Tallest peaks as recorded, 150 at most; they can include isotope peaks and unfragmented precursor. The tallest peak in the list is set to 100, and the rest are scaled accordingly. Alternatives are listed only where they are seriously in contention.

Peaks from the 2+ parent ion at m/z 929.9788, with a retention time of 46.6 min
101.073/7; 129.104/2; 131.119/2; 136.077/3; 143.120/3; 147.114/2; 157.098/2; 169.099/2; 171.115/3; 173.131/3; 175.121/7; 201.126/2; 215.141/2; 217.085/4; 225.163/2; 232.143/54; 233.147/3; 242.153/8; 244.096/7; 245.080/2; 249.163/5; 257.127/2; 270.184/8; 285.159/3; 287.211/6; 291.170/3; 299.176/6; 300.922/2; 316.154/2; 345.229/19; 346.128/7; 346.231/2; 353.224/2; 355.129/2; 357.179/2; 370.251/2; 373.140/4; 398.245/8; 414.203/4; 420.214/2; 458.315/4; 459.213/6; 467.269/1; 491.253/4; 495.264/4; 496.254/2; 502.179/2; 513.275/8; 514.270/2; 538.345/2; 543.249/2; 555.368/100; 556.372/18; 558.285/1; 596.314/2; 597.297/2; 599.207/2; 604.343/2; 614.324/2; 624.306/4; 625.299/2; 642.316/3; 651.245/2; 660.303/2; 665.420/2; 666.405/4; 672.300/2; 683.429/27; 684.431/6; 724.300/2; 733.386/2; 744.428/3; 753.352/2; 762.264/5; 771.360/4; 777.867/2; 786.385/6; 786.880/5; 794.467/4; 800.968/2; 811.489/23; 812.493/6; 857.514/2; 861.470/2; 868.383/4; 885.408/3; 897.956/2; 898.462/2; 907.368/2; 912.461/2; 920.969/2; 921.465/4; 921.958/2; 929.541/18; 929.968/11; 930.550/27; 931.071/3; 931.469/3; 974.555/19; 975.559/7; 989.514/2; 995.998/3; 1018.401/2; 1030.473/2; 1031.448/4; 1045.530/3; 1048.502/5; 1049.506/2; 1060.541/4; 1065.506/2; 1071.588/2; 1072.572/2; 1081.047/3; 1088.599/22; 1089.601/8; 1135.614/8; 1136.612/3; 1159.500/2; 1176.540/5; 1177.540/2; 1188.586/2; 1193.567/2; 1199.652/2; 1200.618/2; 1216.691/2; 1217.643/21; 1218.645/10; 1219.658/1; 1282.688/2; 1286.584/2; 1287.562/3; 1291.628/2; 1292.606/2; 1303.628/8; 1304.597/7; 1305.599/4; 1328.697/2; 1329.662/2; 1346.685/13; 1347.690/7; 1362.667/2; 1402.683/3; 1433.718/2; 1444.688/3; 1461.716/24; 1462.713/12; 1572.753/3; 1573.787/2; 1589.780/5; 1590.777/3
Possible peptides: {"VGIQDEENYQQPLLGR": "99%"}
Calculated monoisotopic mass: 1857.9221 Da | Intensity explained: 71% | Cleavages seen: 14 of 15 | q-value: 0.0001 | Source protein: Phosphomannomutase/phosphoglucomutase (RAK27_15555, A0AAW9K5Q0) | Location: 187-202 | Species: Carnobacterium maltaromaticum | Precursor neutral mass: 1857.943 Da
Ions assigned:
  101.073 imm Q
  129.104 a2
  136.077 imm Y
  143.120 int. GI-CO
  157.098 b2
  171.115 int. GI
  175.121 y1
  217.085 int. DE-CO
  232.143 y2
  233.147 y2 M+1
  242.153 int. IQ
  244.096 int. QD
  245.080 int. DE
  257.127 int. QQ
  270.184 b3
  299.176 int. GIQ
  345.229 y3
  346.231 y3 M+1
  355.129 int. QDE-H2O
  357.179 int. IQD
  370.251 a4
  373.140 int. QDE
  398.245 b4
  414.203 int. GIQD
  458.315 y4
  467.269 int. QQPL
  495.264 b5-H2O
  513.275 b5
  538.345 y5-NH3
  555.368 y5
  556.372 y5 M+1
  614.324 a6
  624.306 b6-H2O
  642.316 b6
  666.405 y6-NH3
  683.429 y6
  684.431 y6 M+1
  753.352 b7-H2O
  771.360 b7
  786.385 y13-H2O^2+
  786.880 y13-H2O^2+ M+1
  794.467 y7-NH3
  811.489 y7
  812.493 y7 M+1
  868.383 b8-NH3
  885.408 b8
  920.969 p-H2O^2+
  921.465 p-NH3^2+
  974.555 y8
  975.559 y8 M+1
  1031.448 b9-NH3
  1088.599 y9
  1089.601 y9 M+1
  1159.500 b10-NH3
  1176.540 b10
  1177.540 b10 M+1
  1200.618 y10-NH3
  1217.643 y10
  1218.645 y10 M+1
  1219.658 y10 M+2
  1286.584 b11-H2O
  1287.562 b11-NH3
  1304.597 b11
  1305.599 b11 M+1
  1329.662 y11-NH3
  1346.685 y11
  1347.690 y11 M+1
  1444.688 y12-NH3
  1461.716 y12
  1462.713 y12 M+1
  1572.753 y13-NH3
  1589.780 y13
  1590.777 y13 M+1

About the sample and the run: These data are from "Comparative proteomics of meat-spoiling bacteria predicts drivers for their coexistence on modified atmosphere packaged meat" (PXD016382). The sample: material: bacterial cells; medium: meat simulation medium; time: exponential growth phase. enzyme=trypsin. These are HCD spectra acquired on Q Exactive HF-X.